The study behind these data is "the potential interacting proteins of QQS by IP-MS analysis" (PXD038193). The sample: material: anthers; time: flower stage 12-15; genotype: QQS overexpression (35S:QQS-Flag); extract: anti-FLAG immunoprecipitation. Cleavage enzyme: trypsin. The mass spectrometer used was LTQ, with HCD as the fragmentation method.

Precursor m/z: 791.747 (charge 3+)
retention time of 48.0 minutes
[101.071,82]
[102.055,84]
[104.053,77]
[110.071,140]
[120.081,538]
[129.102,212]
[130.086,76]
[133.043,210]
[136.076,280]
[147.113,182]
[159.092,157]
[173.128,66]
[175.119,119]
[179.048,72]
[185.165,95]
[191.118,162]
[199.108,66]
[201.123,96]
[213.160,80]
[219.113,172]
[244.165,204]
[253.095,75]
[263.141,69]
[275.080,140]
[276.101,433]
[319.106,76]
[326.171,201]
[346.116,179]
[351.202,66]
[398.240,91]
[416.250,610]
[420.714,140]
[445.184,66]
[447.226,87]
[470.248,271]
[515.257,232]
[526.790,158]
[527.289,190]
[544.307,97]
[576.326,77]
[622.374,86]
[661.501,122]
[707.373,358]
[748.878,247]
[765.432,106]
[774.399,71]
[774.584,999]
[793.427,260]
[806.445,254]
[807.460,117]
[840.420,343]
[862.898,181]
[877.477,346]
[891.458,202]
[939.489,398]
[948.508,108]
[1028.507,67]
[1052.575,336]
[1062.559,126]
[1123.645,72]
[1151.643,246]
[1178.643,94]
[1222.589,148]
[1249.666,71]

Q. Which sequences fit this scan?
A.
#1 RTEQPLDVLVC(+57.02)NAAVYQPTAK: very strong, 99%

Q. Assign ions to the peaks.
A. 101.071: imm. Q, 102.055: imm. E, 129.102: y1-H2O, 130.086: y1-NH3, 133.043: imm. C(cam), 136.076: imm. Y, 147.113: y1, 185.165: VL-CO internal, 199.108: PT internal, 201.123: y2-NH3, 213.160: VL internal, 263.141: VY internal, 275.080: C(+57.02)N internal, 326.171: PLD internal, 346.116: C(+57.02)NA internal, 398.240: y4-H2O, 416.250: y4, 420.714: b7^2, 445.184: VC(+57.02)NA internal, 470.248: b8^2, 515.257: b4, 526.790: b9^2, 527.289: b9^2 M+1, 544.307: y5, 576.326: b10^2, 707.373: y6, 748.878: b13^2, 806.445: y7, 840.420: b7, 877.477: y8, 939.489: b8, 948.508: y9, 1052.575: b9, 1062.559: y10, 1123.645: a10, 1151.643: b10, 1222.589: y11

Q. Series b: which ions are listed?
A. b4, b7, b8, b9, b10 and b13.

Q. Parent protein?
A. Protochlorophyllide reductase C, chloroplastic (PORC, O48741), residues 163 to 183 (not unique: other genes encoding it, 1).